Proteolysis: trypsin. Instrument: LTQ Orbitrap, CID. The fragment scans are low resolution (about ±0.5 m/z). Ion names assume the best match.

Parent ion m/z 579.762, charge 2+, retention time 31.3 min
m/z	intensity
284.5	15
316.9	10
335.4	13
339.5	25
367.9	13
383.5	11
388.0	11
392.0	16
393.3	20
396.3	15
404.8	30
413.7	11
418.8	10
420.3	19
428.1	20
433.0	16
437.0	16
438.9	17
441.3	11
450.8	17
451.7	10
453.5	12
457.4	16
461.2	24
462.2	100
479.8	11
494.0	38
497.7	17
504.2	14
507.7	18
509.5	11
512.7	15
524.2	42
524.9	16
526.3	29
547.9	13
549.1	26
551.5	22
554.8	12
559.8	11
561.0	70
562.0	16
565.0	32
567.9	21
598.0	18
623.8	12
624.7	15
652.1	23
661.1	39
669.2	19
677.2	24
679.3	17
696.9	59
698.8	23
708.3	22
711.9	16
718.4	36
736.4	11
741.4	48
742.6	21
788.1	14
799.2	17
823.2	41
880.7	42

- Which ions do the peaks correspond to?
  433.0  b4-H2O
462.2  y4
494.0  y8++
561.0  y5
562.0  y5 iso1
598.0  b5
696.9  b6
708.3  y6
823.2  y7

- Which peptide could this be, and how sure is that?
  DGYDFVPMSK (high, 99%)

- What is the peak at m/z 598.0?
  Peak at m/z 598.0, assigned b5: the first 5 residues (DGYDF), charge 1+.

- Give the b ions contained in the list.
  b5 and b6.

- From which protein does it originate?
  Carbon starvation protein CstA (C8U37_12813, A0A2T5I9I1), residues 41 to 50.

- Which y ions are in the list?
  y4, y5, y6, y7 and y8.